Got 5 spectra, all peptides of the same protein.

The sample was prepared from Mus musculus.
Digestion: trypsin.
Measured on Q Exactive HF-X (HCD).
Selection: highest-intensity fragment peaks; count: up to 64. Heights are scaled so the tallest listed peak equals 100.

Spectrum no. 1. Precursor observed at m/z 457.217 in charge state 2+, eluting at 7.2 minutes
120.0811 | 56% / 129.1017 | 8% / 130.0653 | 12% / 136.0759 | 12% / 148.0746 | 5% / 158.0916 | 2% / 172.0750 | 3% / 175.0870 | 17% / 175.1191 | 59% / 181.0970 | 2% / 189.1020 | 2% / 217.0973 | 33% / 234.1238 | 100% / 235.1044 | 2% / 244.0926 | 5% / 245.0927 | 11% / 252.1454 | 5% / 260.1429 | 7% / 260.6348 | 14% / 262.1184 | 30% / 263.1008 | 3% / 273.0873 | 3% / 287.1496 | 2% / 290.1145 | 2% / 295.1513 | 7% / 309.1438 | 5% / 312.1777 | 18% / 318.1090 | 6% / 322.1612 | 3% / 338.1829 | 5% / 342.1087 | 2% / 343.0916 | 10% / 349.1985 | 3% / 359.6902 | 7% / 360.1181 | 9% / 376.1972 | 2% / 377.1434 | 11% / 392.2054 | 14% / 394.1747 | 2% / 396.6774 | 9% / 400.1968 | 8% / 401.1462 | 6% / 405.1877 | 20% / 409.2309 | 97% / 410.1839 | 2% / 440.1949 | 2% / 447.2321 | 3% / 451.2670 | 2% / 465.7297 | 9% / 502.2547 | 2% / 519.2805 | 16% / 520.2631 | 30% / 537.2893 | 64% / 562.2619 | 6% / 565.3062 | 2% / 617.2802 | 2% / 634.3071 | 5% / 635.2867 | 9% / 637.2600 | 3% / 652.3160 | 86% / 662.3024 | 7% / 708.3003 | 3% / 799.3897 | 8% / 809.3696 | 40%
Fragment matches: 120.08 -> imm. F | 158.09 -> y1-NH3 | 175.12 -> y1 | 234.12 -> a2 | 244.09 -> DQ internal | 245.09 -> b2-NH3 | 260.63 -> y4-NH3^2+ | 262.12 -> b2 | 263.10 -> FD internal | 295.15 -> y2-NH3 | 312.18 -> y2 | 360.12 -> b3-NH3 | 377.14 -> b3 | 392.21 -> y3-NH3 | 400.20 -> y6^2+ | 409.23 -> y3 | 519.28 -> y4-H2O | 520.26 -> y4-NH3 | 537.29 -> y4 | 634.31 -> y5-H2O | 635.29 -> y5-NH3 | 652.32 -> y5 | 799.39 -> y6
Proposed sequence: NFDQPHR
Est. probability: 99%
Alternatives: n/a

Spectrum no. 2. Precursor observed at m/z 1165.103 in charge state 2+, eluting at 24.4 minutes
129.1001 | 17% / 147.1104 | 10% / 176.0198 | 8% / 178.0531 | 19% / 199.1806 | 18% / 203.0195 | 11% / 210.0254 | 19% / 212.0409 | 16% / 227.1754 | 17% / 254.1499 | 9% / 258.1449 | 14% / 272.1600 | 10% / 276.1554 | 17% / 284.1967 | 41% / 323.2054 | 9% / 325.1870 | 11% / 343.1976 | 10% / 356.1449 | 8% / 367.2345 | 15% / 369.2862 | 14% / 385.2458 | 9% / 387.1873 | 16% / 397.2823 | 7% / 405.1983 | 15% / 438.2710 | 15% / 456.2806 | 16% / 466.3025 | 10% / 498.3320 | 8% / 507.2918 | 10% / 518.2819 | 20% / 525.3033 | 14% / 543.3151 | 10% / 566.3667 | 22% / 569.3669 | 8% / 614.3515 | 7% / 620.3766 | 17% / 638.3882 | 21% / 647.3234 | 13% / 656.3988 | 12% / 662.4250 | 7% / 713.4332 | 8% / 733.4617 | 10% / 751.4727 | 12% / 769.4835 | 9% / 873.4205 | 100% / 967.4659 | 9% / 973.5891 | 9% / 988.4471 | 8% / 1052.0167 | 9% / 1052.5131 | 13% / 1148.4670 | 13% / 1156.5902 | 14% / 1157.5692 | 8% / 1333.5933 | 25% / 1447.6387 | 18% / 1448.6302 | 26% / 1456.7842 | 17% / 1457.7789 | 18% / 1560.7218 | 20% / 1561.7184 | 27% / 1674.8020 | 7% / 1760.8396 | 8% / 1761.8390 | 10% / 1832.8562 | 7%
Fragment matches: 147.11 -> y1 | 199.18 -> a2 | 227.18 -> b2 | 254.15 -> GLT-H2O internal | 258.14 -> y2-H2O | 272.16 -> GLT internal | 276.16 -> y2 | 284.20 -> b3 | 343.20 -> GLTA internal | 356.14 -> PEE internal | 369.29 -> a4 | 385.25 -> LGLT internal | 387.19 -> y3-H2O | 397.28 -> b4 | 405.20 -> y3 | 498.33 -> b5 | 518.28 -> y4 | 569.37 -> b6 | 638.39 -> b7-H2O | 647.32 -> y5 | 656.40 -> b7 | 751.47 -> b8-H2O | 769.48 -> b8 | 873.42 -> y7 | 988.45 -> y8 | 1052.02 -> y19^2+ | 1052.51 -> y19^2+ isotope | 1156.59 -> prec-NH3^2+ | 1333.59 -> y11 | 1447.64 -> y12 | 1448.63 -> y12 isotope | 1456.78 -> b14 | 1457.78 -> b14 isotope | 1560.72 -> y13 | 1561.72 -> y13 isotope | 1760.84 -> y15 | 1761.84 -> y15 isotope
Proposed sequence: ILGLTASILNGKC[+57.0215]DPEELEEK
Est. probability: 99%
Alternatives: n/a

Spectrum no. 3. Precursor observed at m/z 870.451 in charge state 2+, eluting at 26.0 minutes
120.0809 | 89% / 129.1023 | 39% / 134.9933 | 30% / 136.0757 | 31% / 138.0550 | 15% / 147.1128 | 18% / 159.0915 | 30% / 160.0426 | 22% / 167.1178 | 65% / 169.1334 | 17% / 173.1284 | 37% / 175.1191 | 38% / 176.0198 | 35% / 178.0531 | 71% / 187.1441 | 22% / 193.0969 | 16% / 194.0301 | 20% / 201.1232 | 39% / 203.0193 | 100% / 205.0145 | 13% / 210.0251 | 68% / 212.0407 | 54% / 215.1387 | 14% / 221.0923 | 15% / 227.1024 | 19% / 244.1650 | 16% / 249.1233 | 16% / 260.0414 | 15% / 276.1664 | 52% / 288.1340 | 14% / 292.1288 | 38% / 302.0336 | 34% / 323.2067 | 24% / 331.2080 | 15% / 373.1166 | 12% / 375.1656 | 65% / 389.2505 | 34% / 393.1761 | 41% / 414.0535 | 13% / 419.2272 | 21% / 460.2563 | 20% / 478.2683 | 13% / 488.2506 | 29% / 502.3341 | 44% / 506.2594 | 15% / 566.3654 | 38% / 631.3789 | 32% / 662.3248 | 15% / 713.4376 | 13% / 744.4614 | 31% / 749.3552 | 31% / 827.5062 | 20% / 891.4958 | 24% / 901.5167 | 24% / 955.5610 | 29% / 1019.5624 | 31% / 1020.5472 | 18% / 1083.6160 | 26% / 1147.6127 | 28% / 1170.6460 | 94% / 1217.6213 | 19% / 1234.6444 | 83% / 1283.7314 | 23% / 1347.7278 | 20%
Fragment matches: 120.08 -> imm. F | 175.12 -> y1 | 276.17 -> y2 | 292.13 -> b3 | 375.17 -> b4-H2O | 389.25 -> y3 | 393.18 -> b4 | 419.23 -> GFTL internal | 478.27 -> a5 | 488.25 -> b5-H2O | 502.33 -> y4 | 506.26 -> b5 | 631.38 -> y5 | 744.46 -> y6 | 891.50 -> y7 | 955.56 -> y8-CH4SO | 1019.56 -> y8 | 1083.62 -> y9-CH4SO | 1147.61 -> y9 | 1170.65 -> y10-CH4SO | 1217.62 -> y10-NH3 | 1234.64 -> y10 | 1283.73 -> y11-CH4SO | 1347.73 -> y11
Proposed sequence: SGFTLSQQM[+15.9949]LELITR
Est. probability: 99%
Alternatives: n/a

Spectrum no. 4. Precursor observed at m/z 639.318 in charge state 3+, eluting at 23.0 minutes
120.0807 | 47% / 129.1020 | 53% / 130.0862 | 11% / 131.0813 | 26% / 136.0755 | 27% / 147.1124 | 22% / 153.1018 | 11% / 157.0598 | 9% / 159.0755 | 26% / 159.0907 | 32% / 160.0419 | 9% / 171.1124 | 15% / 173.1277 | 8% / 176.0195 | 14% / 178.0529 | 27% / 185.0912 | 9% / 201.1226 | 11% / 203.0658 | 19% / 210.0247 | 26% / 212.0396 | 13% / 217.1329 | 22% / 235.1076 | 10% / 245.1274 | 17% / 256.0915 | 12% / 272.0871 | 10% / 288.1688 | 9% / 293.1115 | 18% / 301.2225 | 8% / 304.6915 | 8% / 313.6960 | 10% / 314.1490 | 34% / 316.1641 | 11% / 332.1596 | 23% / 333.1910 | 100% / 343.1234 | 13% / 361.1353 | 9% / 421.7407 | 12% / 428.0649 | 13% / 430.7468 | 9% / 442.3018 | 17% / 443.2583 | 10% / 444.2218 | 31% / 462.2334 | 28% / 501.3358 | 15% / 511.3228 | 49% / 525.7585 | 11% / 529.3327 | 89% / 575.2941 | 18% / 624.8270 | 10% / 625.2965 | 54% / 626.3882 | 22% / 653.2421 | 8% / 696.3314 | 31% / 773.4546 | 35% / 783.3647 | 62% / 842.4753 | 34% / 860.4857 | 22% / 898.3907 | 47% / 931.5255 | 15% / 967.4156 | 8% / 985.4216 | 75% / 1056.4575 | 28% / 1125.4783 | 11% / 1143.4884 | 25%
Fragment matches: 120.08 -> imm. F | 129.10 -> y1-H2O | 130.09 -> y1-NH3 | 131.08 -> SA-CO internal | 136.08 -> imm. Y | 147.11 -> y1 | 159.08 -> SA internal | 159.09 -> imm. W | 173.13 -> IS-CO internal | 185.09 -> SP internal | 201.12 -> IS internal | 203.07 -> SD internal | 217.13 -> PF-CO internal | 235.11 -> FS internal | 245.13 -> PF internal | 293.11 -> YE internal | 301.22 -> a3 | 304.69 -> b6-H2O^2+ | 313.70 -> b6^2+ | 314.15 -> SPF-H2O internal | 316.16 -> y2-NH3 | 332.16 -> SPF internal | 333.19 -> y2 | 361.14 -> SASD internal | 421.74 -> b8-H2O^2+ | 430.75 -> b8^2+ | 442.30 -> b4 | 444.22 -> y3-H2O | 462.23 -> y3 | 501.34 -> a5 | 511.32 -> b5-H2O | 529.33 -> b5 | 625.30 -> y4 | 626.39 -> b6 | 696.33 -> y5 | 773.45 -> b7 | 783.36 -> y6 | 842.48 -> b8-H2O | 860.49 -> b8 | 898.39 -> y7 | 931.53 -> b9 | 967.42 -> y8-H2O | 985.42 -> y8 | 1056.46 -> y9 | 1125.48 -> y10-H2O | 1143.49 -> y10
Proposed sequence: KISLSPFSASDSAYEWK
Est. probability: 99%
Alternatives: n/a

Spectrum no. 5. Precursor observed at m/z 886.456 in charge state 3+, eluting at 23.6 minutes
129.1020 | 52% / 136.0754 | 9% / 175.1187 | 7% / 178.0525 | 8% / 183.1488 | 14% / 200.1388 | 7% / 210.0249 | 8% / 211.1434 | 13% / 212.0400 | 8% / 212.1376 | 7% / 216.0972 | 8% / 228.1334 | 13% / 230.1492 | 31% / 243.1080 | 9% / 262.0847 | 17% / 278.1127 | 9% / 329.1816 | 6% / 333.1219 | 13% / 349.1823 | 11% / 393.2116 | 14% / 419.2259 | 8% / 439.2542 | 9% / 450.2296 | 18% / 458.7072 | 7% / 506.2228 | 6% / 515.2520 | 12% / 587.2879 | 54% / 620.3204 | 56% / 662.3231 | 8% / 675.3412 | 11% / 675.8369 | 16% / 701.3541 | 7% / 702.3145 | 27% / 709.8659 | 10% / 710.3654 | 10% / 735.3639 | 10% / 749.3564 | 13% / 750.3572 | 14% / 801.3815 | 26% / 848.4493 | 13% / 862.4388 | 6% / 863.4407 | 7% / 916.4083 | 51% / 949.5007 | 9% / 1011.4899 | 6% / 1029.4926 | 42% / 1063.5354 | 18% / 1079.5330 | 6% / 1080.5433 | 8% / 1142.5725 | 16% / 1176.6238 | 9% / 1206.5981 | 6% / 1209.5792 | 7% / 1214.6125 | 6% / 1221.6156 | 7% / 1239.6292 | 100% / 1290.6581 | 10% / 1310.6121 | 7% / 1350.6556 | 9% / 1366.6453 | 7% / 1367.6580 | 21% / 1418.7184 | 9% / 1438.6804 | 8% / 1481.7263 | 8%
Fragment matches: 136.08 -> imm. Y | 175.12 -> y1 | 183.15 -> PL-CO internal | 200.14 -> NL-CO internal | 211.14 -> PL internal | 212.14 -> b2-H2O | 216.10 -> TN internal | 228.13 -> NL internal | 230.15 -> b2 | 243.11 -> NQ internal | 278.11 -> YN internal | 329.18 -> LTN internal | 349.18 -> y3 | 393.21 -> b3 | 439.25 -> PLLD internal | 450.23 -> y4 | 458.71 -> y8^2+ | 506.22 -> YNLD internal | 515.25 -> y9^2+ | 587.29 -> y5 | 620.32 -> y11^2+ | 675.34 -> y12-H2O^2+ | 675.84 -> y12-NH3^2+ | 701.35 -> b12-NH3^2+ | 702.31 -> y6 | 709.87 -> b12^2+ | 710.37 -> b12^2+ isotope | 735.36 -> b6 | 801.38 -> y7 | 848.45 -> b7 | 916.41 -> y8 | 949.50 -> b8 | 1011.49 -> y9-H2O | 1029.49 -> y9 | 1063.54 -> b9 | 1142.57 -> y10 | 1176.62 -> b10 | 1214.61 -> y21^2+ | 1221.62 -> y11-H2O | 1239.63 -> y11 | 1290.66 -> b11 | 1350.66 -> y12-NH3 | 1418.72 -> b12 | 1481.73 -> y13
Proposed sequence: TKYNLDLTNLNQPLLDVDHTSSR
Est. probability: 99%
Alternatives: n/a

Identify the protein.
Endoribonuclease Dicer (Dicer1, Q8R418).